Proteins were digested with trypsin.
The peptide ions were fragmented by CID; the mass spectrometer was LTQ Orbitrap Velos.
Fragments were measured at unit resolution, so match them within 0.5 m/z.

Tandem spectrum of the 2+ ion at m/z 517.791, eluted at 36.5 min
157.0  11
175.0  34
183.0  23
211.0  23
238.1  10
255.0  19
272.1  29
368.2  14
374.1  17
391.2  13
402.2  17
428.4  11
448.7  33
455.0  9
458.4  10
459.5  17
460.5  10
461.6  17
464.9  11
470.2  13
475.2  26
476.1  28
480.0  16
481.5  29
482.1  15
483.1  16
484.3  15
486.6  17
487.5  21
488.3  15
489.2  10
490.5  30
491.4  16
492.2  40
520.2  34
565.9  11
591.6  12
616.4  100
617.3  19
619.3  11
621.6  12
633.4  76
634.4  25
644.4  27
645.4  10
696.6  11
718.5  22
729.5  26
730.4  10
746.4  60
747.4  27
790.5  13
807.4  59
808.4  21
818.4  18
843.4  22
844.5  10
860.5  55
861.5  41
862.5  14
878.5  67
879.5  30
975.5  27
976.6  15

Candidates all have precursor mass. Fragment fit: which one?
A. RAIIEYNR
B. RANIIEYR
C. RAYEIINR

Choose C, RAYEIINR.

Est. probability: 99%
Annotated peaks:
175.0	y1
272.1	y2-NH3
374.1	b3-NH3
391.2	b3
402.2	y3
520.2	b4
633.4	b5
634.4	b5 iso1
644.4	y5
645.4	y5 iso1
746.4	b6
747.4	b6 iso1
807.4	y6
808.4	y6 iso1
843.4	b7-NH3
844.5	b7-NH3 iso1
860.5	b7
878.5	y7
879.5	y7 iso1